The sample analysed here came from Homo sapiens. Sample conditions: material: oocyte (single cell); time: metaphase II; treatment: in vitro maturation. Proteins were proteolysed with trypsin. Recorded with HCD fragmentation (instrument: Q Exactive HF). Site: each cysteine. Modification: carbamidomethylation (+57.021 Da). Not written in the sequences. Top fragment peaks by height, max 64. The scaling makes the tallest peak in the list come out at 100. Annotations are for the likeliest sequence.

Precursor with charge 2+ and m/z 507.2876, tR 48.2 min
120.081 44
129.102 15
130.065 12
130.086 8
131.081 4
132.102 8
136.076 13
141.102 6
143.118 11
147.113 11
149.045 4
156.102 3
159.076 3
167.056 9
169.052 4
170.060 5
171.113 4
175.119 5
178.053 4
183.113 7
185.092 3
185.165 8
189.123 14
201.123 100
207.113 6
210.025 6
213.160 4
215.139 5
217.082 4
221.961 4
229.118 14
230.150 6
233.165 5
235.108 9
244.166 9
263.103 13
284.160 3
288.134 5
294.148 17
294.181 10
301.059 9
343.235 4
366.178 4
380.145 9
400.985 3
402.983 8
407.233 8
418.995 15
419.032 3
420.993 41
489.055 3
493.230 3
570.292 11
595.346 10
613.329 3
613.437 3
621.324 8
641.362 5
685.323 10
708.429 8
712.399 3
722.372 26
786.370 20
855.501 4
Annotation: 120.081 is Imm-F; 129.102 is y1-H2O; 130.086 is y1-NH3; 131.081 is a2; 147.113 is y1; 159.076 is b2; 288.134 is b3-H2O; 294.181 is y2; 595.346 is y5; 621.324 is b6; 708.429 is y6; 855.501 is y7
Putative peptide: ASFLTTVFK
Est. probability: 0.90
Not ruled out: n/a
Mods: none; Chemical formula: C49H76N10O13; Intensity explained: 20%; Neutral mass: 1012.561 Da